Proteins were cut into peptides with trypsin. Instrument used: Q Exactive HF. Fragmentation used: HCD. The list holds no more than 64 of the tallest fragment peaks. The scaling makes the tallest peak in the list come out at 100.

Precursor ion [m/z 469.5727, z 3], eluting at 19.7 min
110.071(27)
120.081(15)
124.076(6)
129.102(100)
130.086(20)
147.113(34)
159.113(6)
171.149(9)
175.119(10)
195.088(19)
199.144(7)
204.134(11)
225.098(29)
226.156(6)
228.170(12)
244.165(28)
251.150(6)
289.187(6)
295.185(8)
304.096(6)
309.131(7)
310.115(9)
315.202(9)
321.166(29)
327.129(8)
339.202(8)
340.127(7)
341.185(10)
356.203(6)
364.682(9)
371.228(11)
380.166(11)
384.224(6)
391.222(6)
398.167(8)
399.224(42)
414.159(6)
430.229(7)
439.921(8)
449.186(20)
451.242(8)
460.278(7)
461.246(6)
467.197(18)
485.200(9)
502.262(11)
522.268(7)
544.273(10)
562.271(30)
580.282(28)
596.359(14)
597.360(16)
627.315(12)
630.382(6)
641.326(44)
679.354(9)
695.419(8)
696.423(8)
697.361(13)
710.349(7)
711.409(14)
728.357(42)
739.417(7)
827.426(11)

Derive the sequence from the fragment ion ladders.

The precursor's neutral mass is 1405.696 Da, given m/z 469.5727 and charge 3+.

y ions, from the C-terminus, starting at water plus a proton (19.018):
y1 147.113: +128.095 = K
y2 244.165: +97.052 = P
y3 315.202: +71.037 = A
y4 430.229: +115.027 = D
y5 544.273: +114.044 = N
y6 641.326: +97.053 = P
y7 728.357: +87.031 = S
y8 827.426: +99.069 = V
How far from the last y ion to MH+? 579.28 = a gap, left open

b series (read from the N-terminus; start 1.007, a proton):
b2 195.088: +194.081 = possibly G + H (order not shown)
b3 309.131: +114.043 = N
b4 380.166: +71.035 = A
b5 467.197: +87.031 = S
b6 580.282: +113.085 = L/I
b7 679.354: +99.072 = V

Reading, N- to C-terminus: (194.081 Da)NASLVSPNDAPK (unresolved stretches are given as masses). L stands for leucine or isoleucine, which have the same mass.

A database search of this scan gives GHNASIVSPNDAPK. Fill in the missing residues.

The gap of 194.081 is GH, calculated 194.080.
Calculated mass 1405.695 Da; observed 1405.696 Da.

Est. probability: 0.99
Annotation: 147.113 (y1), 244.165 (y2), 315.202 (y3), 430.229 (y4), 544.273 (y5), 641.326 (y6), 321.166 (y6^2+), 728.357 (y7), 364.682 (y7^2+), 827.426 (y8), 195.088 (b2), 309.131 (b3), 380.166 (b4), 467.197 (b5), 580.282 (b6), 679.354 (b7), 129.102 (y1-H2O), 130.086 (y1-NH3), 226.156 (y2-H2O), 710.349 (y7-H2O), 449.186 (b5-H2O), 225.098 (b5-H2O^2+), 562.271 (b6-H2O), 327.129 (PND internal), 371.228 (ASIV internal), 398.167 (PNDA internal), 414.159 (SPND internal), 110.071 (H immonium)